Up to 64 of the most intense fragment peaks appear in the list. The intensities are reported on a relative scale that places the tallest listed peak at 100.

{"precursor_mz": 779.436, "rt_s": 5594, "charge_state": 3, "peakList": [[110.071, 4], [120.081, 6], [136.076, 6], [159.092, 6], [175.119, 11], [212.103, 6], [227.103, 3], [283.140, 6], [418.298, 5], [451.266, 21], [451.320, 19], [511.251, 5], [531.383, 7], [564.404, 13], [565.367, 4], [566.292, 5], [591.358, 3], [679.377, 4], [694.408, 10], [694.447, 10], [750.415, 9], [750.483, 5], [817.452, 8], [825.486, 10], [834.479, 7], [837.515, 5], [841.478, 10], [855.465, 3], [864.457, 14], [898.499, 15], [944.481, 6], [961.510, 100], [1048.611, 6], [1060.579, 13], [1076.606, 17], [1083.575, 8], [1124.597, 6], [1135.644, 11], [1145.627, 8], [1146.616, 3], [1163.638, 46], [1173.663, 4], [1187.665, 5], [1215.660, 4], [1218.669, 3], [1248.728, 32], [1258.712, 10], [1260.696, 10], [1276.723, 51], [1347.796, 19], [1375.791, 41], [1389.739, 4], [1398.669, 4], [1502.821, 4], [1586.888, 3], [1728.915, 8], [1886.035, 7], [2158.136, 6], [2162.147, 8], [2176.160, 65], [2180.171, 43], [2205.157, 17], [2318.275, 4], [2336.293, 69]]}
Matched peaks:
ion	m/z
y1	175.119
y3	451.266
y4	566.292
y5	679.377
y6	750.415
y7	864.457
y8	961.510
y9	1060.579
y10	1173.663
y11	1260.696
y12	1389.739
y13	1502.821
y15	1728.915
b4	834.479
b6	1076.606
b7	1163.638
b8	1276.723
b9	1375.791
b11	1586.888
b14	1886.035
y8-NH3	944.481
b2-NH3	591.358
b4-NH3	817.452
b7-H2O	1145.627
b7-NH3	1146.616
b8-H2O	1258.712
a6	1048.611
a7	1135.644
a8	1248.728
a9	1347.796
parent	2336.293
PN internal	212.103
PE internal	227.103
PNA internal	283.140
PNALD internal	511.251
immonium F	120.081
immonium Y	136.076
Top candidate: (+304.21)-RFPELESLVPNALDYIR (0.99)
Elemental formula: C101[13C]7H171N25[15N]2O30
Matched intensity: 66%
Protein match: U4/U6 small nuclear ribonucleoprotein Prp31 (Prpf31, A6KS26)
Location: 121-137
Species: Rattus norvegicus

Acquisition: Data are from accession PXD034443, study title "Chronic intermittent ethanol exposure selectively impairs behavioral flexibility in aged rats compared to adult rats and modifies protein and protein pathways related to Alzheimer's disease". The sample is from Rattus norvegicus. Recorded for this sample: material: hippocampus; time: aged (70 weeks old at start); tmt mix: ethanol gavage and water gavage rats; fraction: 11. Digestion was done with trypsin. Analysis was carried out on Q Exactive HF.